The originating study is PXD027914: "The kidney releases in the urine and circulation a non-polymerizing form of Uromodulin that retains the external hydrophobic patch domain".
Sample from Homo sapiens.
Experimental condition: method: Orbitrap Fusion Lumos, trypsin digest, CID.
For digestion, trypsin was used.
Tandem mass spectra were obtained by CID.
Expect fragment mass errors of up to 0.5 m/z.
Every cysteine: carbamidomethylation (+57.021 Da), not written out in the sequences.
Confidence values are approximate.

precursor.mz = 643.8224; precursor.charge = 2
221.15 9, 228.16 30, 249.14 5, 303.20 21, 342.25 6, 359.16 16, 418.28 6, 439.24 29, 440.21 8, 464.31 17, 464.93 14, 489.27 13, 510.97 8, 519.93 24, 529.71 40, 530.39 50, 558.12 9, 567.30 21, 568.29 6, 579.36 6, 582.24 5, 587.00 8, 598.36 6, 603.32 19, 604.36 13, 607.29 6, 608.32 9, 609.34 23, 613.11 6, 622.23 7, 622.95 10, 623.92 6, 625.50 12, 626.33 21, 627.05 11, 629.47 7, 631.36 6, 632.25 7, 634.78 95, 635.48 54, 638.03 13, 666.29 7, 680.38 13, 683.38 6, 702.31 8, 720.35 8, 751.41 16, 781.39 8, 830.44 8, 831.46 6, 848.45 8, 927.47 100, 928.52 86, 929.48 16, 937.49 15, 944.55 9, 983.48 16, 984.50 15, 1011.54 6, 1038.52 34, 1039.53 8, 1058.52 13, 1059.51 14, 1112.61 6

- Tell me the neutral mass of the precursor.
  The value is 1285.630 Da, the product of (m/z − 1.00728) and 2.

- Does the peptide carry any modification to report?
  Modifications to report: none.

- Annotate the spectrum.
  439.24 y3, 567.30 y4, 680.38 y5, 751.41 y6, 937.49 y8, 1038.52 y9, 519.93 y9++, 249.14 b2, 607.29 b6, 720.35 b7, 848.45 b8, 1011.54 b9, 1112.61 b10, 702.31 b7-H2O, 830.44 b8-H2O, 221.15 a2, 579.36 a6, 983.48 a9, 634.78 p-H2O++, 440.21 y3 M+1, 568.29 y4 M+1, 1039.53 y9 M+1

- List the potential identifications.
  TFTGEALQYTR (99%)

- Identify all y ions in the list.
  y3, y4, y5, y6, y8 and y9.

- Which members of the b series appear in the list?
  b2, b6, b7, b8, b9 and b10.

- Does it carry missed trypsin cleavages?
  The peptide contains none.

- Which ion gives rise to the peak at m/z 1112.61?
  m/z 1112.61: b10, the first 10 residues (TFTGEALQYT), charge 1+.